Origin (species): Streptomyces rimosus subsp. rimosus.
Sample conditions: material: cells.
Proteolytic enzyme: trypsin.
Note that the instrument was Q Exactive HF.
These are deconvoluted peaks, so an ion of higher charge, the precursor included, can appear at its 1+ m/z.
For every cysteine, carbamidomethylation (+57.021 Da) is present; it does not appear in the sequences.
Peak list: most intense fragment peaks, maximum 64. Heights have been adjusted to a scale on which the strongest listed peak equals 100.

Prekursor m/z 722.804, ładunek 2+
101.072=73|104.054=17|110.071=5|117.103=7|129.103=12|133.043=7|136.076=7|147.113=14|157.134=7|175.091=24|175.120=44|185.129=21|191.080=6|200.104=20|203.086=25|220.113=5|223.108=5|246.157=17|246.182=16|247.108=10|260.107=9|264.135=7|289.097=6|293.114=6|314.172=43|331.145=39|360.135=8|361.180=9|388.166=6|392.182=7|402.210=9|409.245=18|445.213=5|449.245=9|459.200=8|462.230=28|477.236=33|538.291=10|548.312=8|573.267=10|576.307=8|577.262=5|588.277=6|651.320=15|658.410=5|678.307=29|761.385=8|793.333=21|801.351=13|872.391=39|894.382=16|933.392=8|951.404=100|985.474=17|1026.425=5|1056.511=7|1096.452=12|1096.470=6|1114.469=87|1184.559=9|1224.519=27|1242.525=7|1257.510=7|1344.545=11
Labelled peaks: immonium Q at 101.07, immonium M at 104.05, immonium Y at 136.08, a2 at 175.09, y1 at 175.12, internal AQ at 200.10, b2 at 203.09, b3 at 331.15, y3 at 361.18, y7-18^2+ at 388.17, y4 at 462.23, y5 at 577.26, y6 at 678.31, y7 at 793.33, y8 at 894.38, y9-18 at 933.39, y9 at 951.40, y10-18 at 1096.45, y10 at 1114.47, y11-18 at 1224.52, y11 at 1242.53
Likeliest peptide: MAQYGTDTDTADR, 99%
Modified residues: none | Molecular formula: C57H89N17O25S | Calculated monoisotopic mass: 1443.5936 Da | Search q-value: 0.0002 | Source protein: Roadblock/LC7 domain protein (SRIMR7_26635, A0ABY3Z5Z1) | Organism: Streptomyces rimosus | Stretches of unproven order: M1-A2, A11-D12